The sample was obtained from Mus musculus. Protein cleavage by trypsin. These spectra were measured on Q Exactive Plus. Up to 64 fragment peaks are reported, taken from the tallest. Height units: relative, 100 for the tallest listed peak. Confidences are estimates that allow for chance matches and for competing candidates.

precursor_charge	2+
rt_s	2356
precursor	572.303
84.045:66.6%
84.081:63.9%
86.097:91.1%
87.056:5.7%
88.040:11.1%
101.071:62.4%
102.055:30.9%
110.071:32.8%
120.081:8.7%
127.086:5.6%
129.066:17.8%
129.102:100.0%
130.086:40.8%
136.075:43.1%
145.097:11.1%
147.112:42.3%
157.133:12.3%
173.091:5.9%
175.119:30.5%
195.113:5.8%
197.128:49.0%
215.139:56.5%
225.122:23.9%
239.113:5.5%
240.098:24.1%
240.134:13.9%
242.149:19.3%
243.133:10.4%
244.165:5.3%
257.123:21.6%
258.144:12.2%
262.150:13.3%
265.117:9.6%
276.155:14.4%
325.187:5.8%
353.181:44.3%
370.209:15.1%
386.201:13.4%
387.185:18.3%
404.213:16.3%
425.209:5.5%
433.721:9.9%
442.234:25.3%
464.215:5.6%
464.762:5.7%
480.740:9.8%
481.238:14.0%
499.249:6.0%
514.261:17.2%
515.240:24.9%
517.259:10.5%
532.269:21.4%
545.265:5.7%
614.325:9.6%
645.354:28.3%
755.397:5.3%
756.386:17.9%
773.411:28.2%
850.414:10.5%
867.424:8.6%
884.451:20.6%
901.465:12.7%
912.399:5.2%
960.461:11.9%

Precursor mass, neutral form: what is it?
Take the m/z, subtract 1.00728, multiply what remains by 2, and you get 1142.591 Da.

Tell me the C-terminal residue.
Lysine (K).

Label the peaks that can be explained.
84.045 Imm-E-H2O
84.081 Imm-K-NH3
86.097 Imm-L/I
101.071 Imm-Q
102.055 a1
129.102 y1-H2O
130.086 y1-NH3
147.112 y1
215.139 a2
225.122 b2-H2O
242.149 int. LQ
243.133 b2
257.123 int. QQ
258.144 y2-H2O
276.155 y2
353.181 b3-H2O
370.209 int. LQQ
386.201 y3-H2O
387.185 y3-NH3
404.213 y3
442.234 y7-H2O²⁺
481.238 b4-H2O
499.249 b4
514.261 y4-H2O
515.240 y4-NH3
532.269 y4
645.354 y5
755.397 y6-H2O
756.386 y6-NH3
773.411 y6
884.451 y7-NH3
901.465 y7

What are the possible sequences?
ELQQLQQEK [very high, 99%]

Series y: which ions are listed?
y1, y2, y3, y4, y5, y6 and y7.

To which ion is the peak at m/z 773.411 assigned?
Peak m/z 773.411 -> y6: the last 6 residues (QLQQEK), charge 1+.